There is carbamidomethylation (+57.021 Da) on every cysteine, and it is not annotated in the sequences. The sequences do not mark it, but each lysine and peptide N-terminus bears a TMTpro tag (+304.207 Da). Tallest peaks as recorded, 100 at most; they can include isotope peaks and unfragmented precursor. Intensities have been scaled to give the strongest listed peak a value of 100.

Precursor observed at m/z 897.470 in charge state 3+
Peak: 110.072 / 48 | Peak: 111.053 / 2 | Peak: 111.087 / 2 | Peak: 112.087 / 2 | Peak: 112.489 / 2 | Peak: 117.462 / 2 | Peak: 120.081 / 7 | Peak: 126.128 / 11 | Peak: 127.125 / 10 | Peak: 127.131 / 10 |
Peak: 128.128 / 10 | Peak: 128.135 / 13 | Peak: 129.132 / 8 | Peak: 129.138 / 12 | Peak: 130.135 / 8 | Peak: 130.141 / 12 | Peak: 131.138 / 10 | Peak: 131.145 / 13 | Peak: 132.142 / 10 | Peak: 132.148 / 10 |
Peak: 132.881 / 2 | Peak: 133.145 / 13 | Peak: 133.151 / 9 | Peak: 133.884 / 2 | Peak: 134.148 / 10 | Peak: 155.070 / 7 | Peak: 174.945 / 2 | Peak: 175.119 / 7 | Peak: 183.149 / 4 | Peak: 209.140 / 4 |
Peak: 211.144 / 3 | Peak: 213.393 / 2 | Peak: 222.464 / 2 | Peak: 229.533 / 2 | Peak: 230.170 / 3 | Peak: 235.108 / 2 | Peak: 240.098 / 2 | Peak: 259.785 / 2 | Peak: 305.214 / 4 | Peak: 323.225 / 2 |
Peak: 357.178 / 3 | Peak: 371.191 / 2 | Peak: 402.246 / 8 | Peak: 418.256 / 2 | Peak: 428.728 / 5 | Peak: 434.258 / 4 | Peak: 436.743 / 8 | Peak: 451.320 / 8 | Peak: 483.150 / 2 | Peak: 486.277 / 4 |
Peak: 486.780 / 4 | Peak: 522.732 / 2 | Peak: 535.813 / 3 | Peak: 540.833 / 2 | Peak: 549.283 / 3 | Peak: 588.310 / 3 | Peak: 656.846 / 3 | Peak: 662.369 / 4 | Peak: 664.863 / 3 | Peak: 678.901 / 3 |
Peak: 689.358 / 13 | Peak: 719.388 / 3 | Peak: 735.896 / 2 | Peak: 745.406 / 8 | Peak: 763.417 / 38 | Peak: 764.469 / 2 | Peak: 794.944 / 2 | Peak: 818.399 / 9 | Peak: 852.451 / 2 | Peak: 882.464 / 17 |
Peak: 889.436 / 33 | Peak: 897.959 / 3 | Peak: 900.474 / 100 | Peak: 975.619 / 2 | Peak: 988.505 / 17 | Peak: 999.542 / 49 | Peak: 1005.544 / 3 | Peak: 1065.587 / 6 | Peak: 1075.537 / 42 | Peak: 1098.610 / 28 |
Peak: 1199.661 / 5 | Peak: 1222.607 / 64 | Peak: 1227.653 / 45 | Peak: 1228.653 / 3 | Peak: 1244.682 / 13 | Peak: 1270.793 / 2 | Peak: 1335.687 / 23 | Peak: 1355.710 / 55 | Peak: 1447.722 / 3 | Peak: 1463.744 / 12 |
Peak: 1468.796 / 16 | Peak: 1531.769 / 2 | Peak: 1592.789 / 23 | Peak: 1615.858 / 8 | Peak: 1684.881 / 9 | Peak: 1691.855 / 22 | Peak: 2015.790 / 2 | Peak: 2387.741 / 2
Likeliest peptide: EDLTHVVEQLFSVAETGEVGAR
P(correct): 99%
Competing matches: none
Calculated mass: 2689.3884 Da
Backbone bonds with an ion: 18 of 21
Organism: Python bivittatus
Ions assigned:
- Imm-H, 110.072
- Imm-R-NH3, 112.087
- Imm-F, 120.081
- tag reporter, 126.128
- tag reporter, 127.125
- tag reporter, 127.131
- tag reporter, 128.128
- tag reporter, 128.135
- tag reporter, 129.132
- tag reporter, 129.138
- tag reporter, 130.135
- tag reporter, 130.141
- tag reporter, 131.138
- tag reporter, 131.145
- tag reporter, 132.142
- tag reporter, 132.148
- tag reporter, 133.145
- tag reporter, 133.151
- tag reporter, 134.148
- y_1, 175.119
- internal FS, 235.108
- tag ion, 305.214
- internal VEQ, 357.178
- internal EQL, 371.191
- y_4, 402.246
- b_1, 434.258
- b_2, 549.283
- y_6, 588.310
- b_3, 662.369
- y_7, 689.358
- b_4-H2O, 745.406
- b_4, 763.417
- y_8, 818.399
- b_5-H2O, 882.464
- y_9, 889.436
- b_5, 900.474
- y_10, 988.505
- b_6, 999.542
- y_11, 1075.537
- b_7, 1098.610
- a_8, 1199.661
- y_12, 1222.607
- b_8, 1227.653
- b_8 iso1, 1228.653
- y_13, 1335.687
- b_9, 1355.710
- y_14, 1463.744
- b_10, 1468.796
- y_15, 1592.789
- b_11, 1615.858
- b_12-H2O, 1684.881
- y_16, 1691.855

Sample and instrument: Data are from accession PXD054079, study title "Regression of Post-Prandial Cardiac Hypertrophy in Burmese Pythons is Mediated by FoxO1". Organism: Python bivittatus. Sample details: material: heart ventricle tissue; mixed: pooled feeding timepoints (TMT multiplex). Protease: trypsin. Analysis was carried out on Q Exactive HF-X. Fragment m/z values are singly charged equivalents where a charge could be assigned, and as recorded otherwise.